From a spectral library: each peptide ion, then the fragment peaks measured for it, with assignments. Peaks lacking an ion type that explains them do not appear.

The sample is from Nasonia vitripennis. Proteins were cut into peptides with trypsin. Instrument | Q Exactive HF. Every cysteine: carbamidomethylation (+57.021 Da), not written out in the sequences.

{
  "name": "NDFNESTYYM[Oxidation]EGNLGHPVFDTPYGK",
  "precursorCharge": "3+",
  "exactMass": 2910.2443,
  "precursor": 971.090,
  "MZ": [202.082,204.134,230.077,244.091,262.117,359.131,360.117,377.145,391.162,464.250,474.163,491.189,565.298,603.205,620.232,680.326,751.377,815.892,816.388,827.392,889.411,1020.481,1023.513,1052.476,1070.995,1103.002,1146.526,1202.537,1211.035,1217.601,1268.067,1330.684,1444.704,1501.742,1630.795],
  "relInt": [207,172,620,119,156,109,81,527,101,545,95,134,537,139,221,110,110,104,116,244,178,115,1000,279,102,182,332,92,112,334,126,116,68,144,108],
  "annotation": ["a2","y2","b2","NE internal","FN internal","b3-H2O","b3-NH3","b3","FNE internal","y4","b4-NH3","b4","y5","b5-NH3","b5","y6","y14++","y15++","y15++ isotope","y7","y16++","y18-CH4SO++","y9","y18++","y19-CH4SO++","y19++","y20++","y21-NH3++","y21++","y11","y22++","y12","y13","y14","y15"]
}
Probability: 0.99

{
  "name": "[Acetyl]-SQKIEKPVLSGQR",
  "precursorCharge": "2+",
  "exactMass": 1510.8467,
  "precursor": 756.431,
  "MZ": [175.118,240.097,257.160,258.108,368.191,386.203,447.235,471.295,481.277,482.269,499.286,560.317,610.321,627.877,628.321,683.395,738.421,747.420,747.920,884.529,952.557,995.563,1013.573,1065.640,1126.658,1254.761],
  "relInt": [201,395,91,75,49,254,98,30,241,45,591,46,38,88,274,87,97,188,306,519,31,48,1000,45,685,119],
  "annotation": ["y1","b2-H2O","QK internal","b2","b3-H2O","b3","y4","a4","b4-H2O","b4-NH3","b4","y5","b5-H2O","y11++","b5","y12-NH3++","b6-H2O","parent-H2O++","parent-NH3++","y8","b8","y9-H2O","y9","b9","y10","y11"]
}
Probability: 0.99

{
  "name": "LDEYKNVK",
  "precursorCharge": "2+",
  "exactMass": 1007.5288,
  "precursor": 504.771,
  "MZ": [72.081,84.081,86.097,102.055,129.102,130.086,136.076,147.113,201.123,229.117,360.223,381.713,448.230,488.320,651.375,780.434,895.442],
  "relInt": [92,359,958,109,438,110,1000,197,225,168,76,116,209,53,78,146,137],
  "annotation": ["immonium V","immonium K-NH3","immonium L/I","immonium E","y1-H2O","y1-NH3","immonium Y","y1","a2","b2","y3","y6-H2O++","y7++","y4","y5","y6","y7"]
}
Probability: 0.99

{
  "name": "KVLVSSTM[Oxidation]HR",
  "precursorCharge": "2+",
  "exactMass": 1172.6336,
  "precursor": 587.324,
  "MZ": [84.081,110.071,175.119,440.327,555.323,670.327,734.324,833.388,882.473,946.473,1045.538],
  "relInt": [1000,135,158,97,299,147,745,333,444,468,138],
  "annotation": ["immonium K-NH3","immonium H","y1","b4","parent-CH4SO++","y6-CH4SO","y6","y7","y8-CH4SO","y8","y9"]
}
Probability: 0.99